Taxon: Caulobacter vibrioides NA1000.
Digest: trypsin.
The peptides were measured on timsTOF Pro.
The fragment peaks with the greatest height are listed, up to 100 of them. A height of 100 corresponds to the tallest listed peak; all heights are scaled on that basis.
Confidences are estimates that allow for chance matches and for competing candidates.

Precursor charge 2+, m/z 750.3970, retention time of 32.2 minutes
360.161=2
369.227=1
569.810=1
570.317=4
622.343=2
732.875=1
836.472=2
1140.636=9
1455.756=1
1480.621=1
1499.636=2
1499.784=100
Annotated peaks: 369.23 = y3 +PPR; 1140.64 = y10; 360.16 = b3 +LMD; 622.34 = y5-NH3; 836.47 = y7-NH3; 1499.78 = p
Peptide call: LMDMGVTINRPPR - 0.60
Observed mass: 1498.779 Da